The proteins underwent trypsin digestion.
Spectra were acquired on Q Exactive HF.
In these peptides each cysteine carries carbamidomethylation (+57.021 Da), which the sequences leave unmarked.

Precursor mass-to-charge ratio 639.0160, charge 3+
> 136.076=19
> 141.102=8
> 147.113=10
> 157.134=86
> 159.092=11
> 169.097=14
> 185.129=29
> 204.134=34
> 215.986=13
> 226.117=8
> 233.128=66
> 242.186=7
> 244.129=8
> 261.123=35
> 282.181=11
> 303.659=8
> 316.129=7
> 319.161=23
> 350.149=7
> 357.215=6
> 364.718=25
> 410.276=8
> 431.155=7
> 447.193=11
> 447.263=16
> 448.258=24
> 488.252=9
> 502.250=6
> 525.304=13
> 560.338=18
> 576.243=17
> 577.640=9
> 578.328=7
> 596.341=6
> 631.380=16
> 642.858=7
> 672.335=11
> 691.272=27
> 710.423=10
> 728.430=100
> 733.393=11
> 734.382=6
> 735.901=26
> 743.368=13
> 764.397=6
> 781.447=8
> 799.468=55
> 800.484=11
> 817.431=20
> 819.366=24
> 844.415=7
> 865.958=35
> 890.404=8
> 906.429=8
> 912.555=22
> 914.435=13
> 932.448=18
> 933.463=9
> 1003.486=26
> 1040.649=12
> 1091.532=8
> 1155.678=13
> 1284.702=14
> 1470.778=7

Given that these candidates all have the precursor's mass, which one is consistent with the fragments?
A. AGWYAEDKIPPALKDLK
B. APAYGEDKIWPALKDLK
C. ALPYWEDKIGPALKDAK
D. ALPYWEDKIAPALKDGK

The answer is D.

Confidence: 0.99
Identified fragments:
147.113 → y1
204.134 → y2
319.161 → y3
447.263 → y4
560.338 → y5
631.380 → y6
728.430 → y7
364.718 → y7²⁺
799.468 → y8
912.555 → y9
1040.649 → y10
1155.678 → y11
1284.702 → y12
642.858 → y12²⁺
1470.778 → y13
735.901 → y13²⁺
817.431 → y14²⁺
865.958 → y15²⁺
577.640 → y15³⁺
185.129 → b2
282.181 → b3
1003.486 → b8
502.250 → b8²⁺
710.423 → y7-H2O
781.447 → y8-H2O
157.134 → a2
141.102 → int AP-CO
169.097 → int AP
233.128 → int PY-CO
242.186 → int KI
244.129 → int DK
261.123 → int PY
316.129 → int WE
350.149 → int YW
357.215 → int DKI
410.276 → int KIAP
431.155 → int WED
525.304 → int PALKD
576.243 → int PYWE
691.272 → int PYWED
819.366 → int PYWEDK
136.076 → imm(Y)
159.092 → imm(W)